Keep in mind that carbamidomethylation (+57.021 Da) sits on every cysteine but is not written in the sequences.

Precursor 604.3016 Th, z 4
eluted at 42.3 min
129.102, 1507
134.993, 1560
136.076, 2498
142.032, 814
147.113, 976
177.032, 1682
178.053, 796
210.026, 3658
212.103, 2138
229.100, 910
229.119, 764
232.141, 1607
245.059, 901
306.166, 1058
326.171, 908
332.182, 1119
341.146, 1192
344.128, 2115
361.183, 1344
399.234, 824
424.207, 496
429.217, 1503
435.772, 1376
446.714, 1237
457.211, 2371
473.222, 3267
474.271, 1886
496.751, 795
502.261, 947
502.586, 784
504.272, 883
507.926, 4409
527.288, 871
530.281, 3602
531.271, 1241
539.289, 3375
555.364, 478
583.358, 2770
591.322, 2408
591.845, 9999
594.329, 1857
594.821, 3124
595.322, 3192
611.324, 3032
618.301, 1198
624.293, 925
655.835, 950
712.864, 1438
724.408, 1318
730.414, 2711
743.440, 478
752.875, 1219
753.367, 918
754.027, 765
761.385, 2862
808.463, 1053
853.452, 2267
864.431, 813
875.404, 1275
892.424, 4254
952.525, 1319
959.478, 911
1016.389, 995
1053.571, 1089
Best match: RKGEGYSNPNEGATVEIHLEGR via the M+1 peak (prob. 90%)
Monoisotopic mass: 2412.1782 Da; Intensity explained: 36%; Bonds covered: 12 of 21; From protein: Peptidyl-prolyl cis-trans isomerase FKBP5 (FKBP5, Q13451); Residues: 154-175; Neutral mass: 2413.177 Da (M+1 peak)
Fragment matches:
129.102, 1507 unassigned
134.993, 1560 unassigned
136.076, 2498 imm. Y
142.032, 814 unassigned
147.113, 976 unassigned
177.032, 1682 unassigned
178.053, 796 unassigned
210.026, 3658 unassigned
212.103, 2138 unassigned
229.100, 910 unassigned
229.119, 764 y4-NH3++
232.141, 1607 y2
245.059, 901 unassigned
306.166, 1058 y5++
326.171, 908 unassigned
332.182, 1119 unassigned
341.146, 1192 PNE internal
344.128, 2115 unassigned
361.183, 1344 y3
399.234, 824 unassigned
424.207, 496 unassigned
429.217, 1503 unassigned
435.772, 1376 unassigned
446.714, 1237 b8++
457.211, 2371 unassigned
473.222, 3267 unassigned
474.271, 1886 y4
496.751, 795 unassigned
502.261, 947 unassigned
502.586, 784 unassigned
504.272, 883 unassigned
507.926, 4409 y14+++
527.288, 871 y9++
530.281, 3602 unassigned
531.271, 1241 unassigned
539.289, 3375 unassigned
555.364, 478 unassigned
583.358, 2770 unassigned
591.322, 2408 y11++
591.845, 9999 unassigned
594.329, 1857 unassigned
594.821, 3124 unassigned
595.322, 3192 unassigned
611.324, 3032 y5
618.301, 1198 unassigned
624.293, 925 unassigned
655.835, 950 y12++
712.864, 1438 y13++
724.408, 1318 y6
730.414, 2711 unassigned
743.440, 478 unassigned
752.875, 1219 y14-NH3++
753.367, 918 unassigned
754.027, 765 unassigned
761.385, 2862 y14++
808.463, 1053 unassigned
853.452, 2267 y7
864.431, 813 a8
875.404, 1275 b8-NH3
892.424, 4254 b8
952.525, 1319 y8
959.478, 911 unassigned
1016.389, 995 unassigned
1053.571, 1089 y9

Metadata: Organism: Homo sapiens. Enzymatic digestion was performed using trypsin. Fragmentation was done with HCD.